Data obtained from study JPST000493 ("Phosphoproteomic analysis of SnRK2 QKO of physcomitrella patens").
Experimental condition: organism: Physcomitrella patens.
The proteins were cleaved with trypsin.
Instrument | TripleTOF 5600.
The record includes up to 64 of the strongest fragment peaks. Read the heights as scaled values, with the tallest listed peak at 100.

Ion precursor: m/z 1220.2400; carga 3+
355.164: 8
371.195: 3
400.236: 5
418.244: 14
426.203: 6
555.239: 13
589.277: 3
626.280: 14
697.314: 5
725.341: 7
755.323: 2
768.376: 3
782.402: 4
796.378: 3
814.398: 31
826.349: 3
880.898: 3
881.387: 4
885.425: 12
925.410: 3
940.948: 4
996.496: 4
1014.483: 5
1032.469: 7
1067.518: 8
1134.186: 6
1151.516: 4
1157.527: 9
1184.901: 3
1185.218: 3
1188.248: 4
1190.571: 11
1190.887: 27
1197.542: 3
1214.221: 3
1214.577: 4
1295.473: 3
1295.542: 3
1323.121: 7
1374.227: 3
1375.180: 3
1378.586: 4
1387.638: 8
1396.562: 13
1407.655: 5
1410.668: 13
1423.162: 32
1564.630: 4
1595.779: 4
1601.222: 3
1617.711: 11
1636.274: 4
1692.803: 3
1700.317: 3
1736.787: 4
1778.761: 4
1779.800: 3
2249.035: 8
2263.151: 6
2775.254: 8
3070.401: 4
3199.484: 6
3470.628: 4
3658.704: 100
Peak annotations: y6 (589.28) | y9 (814.40) | y10 (885.43) | y11 (1014.48) | y15 (1410.67) | y17 (1595.78) | y20++ (940.95) | y24 (2263.15) | y28 (2775.25) | b12 (1396.56) | b14 (1564.63) | b16 (1778.76) | b19++ (1032.47) | b21 (2249.04) | b25++ (1323.12) | b26++ (1387.64) | b27++ (1423.16) | b30 (3070.40) | b31 (3199.48) | b34 (3470.63) | y4-H2O (371.20) | y9-H2O (796.38) | b11-H3PO4 (1197.54) | b16-H2O++ (880.90) | b16-NH3++ (881.39) | precursor-H2O+++ (1214.22) | precursor-NH3+++ (1214.58) | precursor (3658.70) | int. EAPG (355.16) | int. PGAEAE (555.24)
Top hit: VEVAEEARS[+79.9663]EDTPATIGEVGKPEAVEAPGAEAEAVA
Est. probability: 0.75
Also possible: VEVAEEARSEDT[+79.9663]PATIGEVGKPEAVEAPGAEAEAVA (prob. 0.15)